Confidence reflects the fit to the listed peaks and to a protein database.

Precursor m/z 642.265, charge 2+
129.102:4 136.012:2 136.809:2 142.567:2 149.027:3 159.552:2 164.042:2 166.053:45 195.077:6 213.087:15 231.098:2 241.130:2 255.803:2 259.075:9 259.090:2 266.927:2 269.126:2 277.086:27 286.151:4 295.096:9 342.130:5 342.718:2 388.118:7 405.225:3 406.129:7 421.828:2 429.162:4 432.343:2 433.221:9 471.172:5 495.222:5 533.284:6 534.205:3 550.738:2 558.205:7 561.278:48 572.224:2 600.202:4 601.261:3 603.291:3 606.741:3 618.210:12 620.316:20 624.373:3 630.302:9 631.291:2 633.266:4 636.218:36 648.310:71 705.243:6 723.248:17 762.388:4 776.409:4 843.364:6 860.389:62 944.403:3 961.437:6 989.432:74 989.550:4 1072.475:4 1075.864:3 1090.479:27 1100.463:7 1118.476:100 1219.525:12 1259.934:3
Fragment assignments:
* 166.053 = y1 +M(ox)
* 295.096 = y2 +E
* 636.218 = y5 +PDE
* 723.248 = y6 +S
* 286.151 = b2 +RE
* 433.221 = b3 +F
* 561.278 = b4 +Q
* 648.310 = b5 +S
* 860.389 = b7 +PD
* 989.432 = b8 +E
* 495.222 = b8 2+
* 1118.476 = b9 +E
* 231.098 = y2-CH4SO
* 277.086 = y2-H2O
* 406.129 = y3-H2O
* 572.224 = y5-CH4SO
* 618.210 = y5-H2O
* 705.243 = y6-H2O
* 269.126 = b2-NH3
* 630.302 = b5-H2O
* 843.364 = b7-NH3
* 1100.463 = b9-H2O
* 550.738 = b9-H2O 2+
* 405.225 = a3
* 533.284 = a4
* 620.316 = a5
* 961.437 = a8
* 1090.479 = a9
* 633.266 = precursor-H2O 2+
* 213.087 = int PD
* 259.090 = int EE
* 342.130 = int PDE
* 429.162 = int SPDE
* 471.172 = int PDEE
ID: REFQSPDEEM(ox)
Reliability: high
Modified residues: oxidation on M10
Molecular formula: C52H78N14O22S
Calculated mass: 1282.5136 Da
Intensity explained: 85%
Backbone bonds with an ion: 7 of 9
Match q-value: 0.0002
Protein match: Splicing factor 3B subunit 1 (SF3B1, O75533)
Organism: Homo sapiens
Measured neutral mass: 1282.515 Da
Order taken from the database: R1-E2, P6-D7

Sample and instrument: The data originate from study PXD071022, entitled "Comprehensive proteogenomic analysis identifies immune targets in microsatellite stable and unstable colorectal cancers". This sample is of Homo sapiens origin. Experimental condition: material: primary tumor tissue (colon); clinical group: colorectal adenocarcinoma; extract: HLA class I peptides (W6/32 immunoprecipitation). Data were acquired on peptides that had not been treated with a protease. Analysis was carried out on Orbitrap Ascend.